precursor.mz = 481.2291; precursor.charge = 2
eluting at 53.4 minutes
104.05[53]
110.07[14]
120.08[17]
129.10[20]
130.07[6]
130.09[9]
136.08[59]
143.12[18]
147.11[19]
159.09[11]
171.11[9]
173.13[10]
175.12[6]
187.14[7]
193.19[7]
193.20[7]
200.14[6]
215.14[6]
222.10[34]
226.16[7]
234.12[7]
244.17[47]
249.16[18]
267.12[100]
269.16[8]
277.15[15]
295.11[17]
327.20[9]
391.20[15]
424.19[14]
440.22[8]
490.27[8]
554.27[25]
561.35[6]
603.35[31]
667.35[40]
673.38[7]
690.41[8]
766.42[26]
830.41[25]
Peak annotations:
m/z 147.11: y1
m/z 244.17: y2
m/z 391.20: y3
m/z 554.27: y4
m/z 667.35: y5
m/z 830.41: y6
m/z 295.11: b2
m/z 129.10: y1-H2O
m/z 130.09: y1-NH3
m/z 226.16: y2-H2O
m/z 327.20: y3-CH4SO
m/z 490.27: y4-CH4SO
m/z 603.35: y5-CH4SO
m/z 766.42: y6-CH4SO
m/z 267.12: a2
m/z 249.16: YL-CO internal
m/z 277.15: YL internal
m/z 424.19: LYM[Oxidation] internal
m/z 440.22: YLY internal
m/z 104.05: imm. M
m/z 136.08: imm. Y
Call: MYLYM[Oxidation]PK
Confidence: high, 99%
Also possible: -
Chemical formula: C45H68N8O11S2
Theoretical neutral mass: 960.4449 Da
Matched intensity: 74%
From protein: Epidermal retinol dehydrogenase 2 (SDR16C5, Q8N3Y7)
Residues: 263-269
Species: Homo sapiens
Stretches of unproven order: none

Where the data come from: Source species: Homo sapiens. Proteolysis was carried out with trypsin. Which fragmentation method? HCD.